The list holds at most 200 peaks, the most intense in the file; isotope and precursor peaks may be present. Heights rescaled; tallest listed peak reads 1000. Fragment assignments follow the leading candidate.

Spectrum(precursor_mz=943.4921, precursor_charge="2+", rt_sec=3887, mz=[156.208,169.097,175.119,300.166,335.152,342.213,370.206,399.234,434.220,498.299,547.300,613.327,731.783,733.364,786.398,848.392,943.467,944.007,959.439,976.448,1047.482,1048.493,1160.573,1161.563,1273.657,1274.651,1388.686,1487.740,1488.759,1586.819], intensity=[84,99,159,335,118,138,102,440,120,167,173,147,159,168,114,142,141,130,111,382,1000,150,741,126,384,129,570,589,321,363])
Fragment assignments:
175.119 → y1
300.166 → b2
335.152 → y2
342.213 → int. K(+114.04)V
399.234 → b3
434.220 → y3
498.299 → b4
547.300 → y4
613.327 → b5
733.364 → y6
848.392 → y7
976.448 → y8
1047.482 → y9
1048.493 → y9 M+1
1160.573 → y10
1273.657 → y11
1274.651 → y11 M+1
1388.686 → y12
1487.740 → y13
1586.819 → y14
Potential peptides:
* GK(+114.04)VVDLLAQDADIVC(+57.02)R | 99%
Modified residues: a diglycine remnant of ubiquitin on K2 and carbamidomethylation on C15 | Formula: C79H136N24O27S | Calculated monoisotopic mass: 1884.9727 Da | Organism: Mus musculus | Observed mass: 1884.970 Da

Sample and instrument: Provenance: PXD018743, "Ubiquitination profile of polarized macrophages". Sample: Mus musculus. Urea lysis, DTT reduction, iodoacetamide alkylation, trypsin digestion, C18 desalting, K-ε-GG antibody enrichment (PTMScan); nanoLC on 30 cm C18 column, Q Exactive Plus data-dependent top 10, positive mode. Proteolysis was carried out with trypsin. Which fragmentation method? HCD.